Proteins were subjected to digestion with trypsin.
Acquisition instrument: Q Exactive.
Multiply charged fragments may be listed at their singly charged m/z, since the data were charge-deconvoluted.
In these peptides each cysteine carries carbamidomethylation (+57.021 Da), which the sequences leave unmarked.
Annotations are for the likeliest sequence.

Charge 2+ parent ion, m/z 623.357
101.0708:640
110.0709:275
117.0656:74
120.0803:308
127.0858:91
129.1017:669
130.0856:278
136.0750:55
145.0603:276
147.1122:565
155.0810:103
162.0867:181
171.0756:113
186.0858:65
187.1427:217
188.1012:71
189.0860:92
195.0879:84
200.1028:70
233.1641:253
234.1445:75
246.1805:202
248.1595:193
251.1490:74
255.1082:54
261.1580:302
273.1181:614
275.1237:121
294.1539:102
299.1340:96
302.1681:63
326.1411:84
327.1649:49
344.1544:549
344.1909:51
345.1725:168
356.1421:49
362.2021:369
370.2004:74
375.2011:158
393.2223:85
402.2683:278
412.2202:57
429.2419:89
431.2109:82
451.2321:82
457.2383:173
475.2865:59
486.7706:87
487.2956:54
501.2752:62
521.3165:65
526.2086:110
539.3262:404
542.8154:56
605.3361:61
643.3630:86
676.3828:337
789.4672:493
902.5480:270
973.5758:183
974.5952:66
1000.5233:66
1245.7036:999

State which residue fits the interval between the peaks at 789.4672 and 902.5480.
Observed 113.0808, residue mass 113.0841, matched to leucine or isoleucine (L/I).

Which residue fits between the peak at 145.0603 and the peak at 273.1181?
The spacing comes out at 128.0578. That corresponds to glutamine (Q), residue mass 128.0586.

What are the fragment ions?
147.11	y1 +K
246.18	y2 +V
402.27	y4 +GV
539.33	y5 +H
676.38	y6 +H
789.47	y7 +I
902.55	y8 +I
973.58	y9 +A
487.30	y9^2+
145.06	b2 +SG
273.12	b3 +Q
344.15	b4 +A
457.24	b5 +I
451.23	b9^2+
1000.52	b10 +V
129.10	y1-H2O
130.09	y1-NH3
542.82	y10-NH3^2+
255.11	b3-H2O
326.14	b4-H2O
117.07	a2
429.24	a5
1245.70	precursor
186.09	GQ internal
195.09	HG internal
200.10	QA internal
251.15	IH internal
275.12	HH internal
294.15	HGV internal
393.22	HGVV internal
431.21	HHGV internal
101.07	Q immonium
110.07	H immonium

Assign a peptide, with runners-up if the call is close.
SGQAIIHHGVVK (confidence 99%)

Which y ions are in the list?
y1, y2, y4, y5, y6, y7, y8 and y9.

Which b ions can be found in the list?
b2, b3, b4, b5, b9 and b10.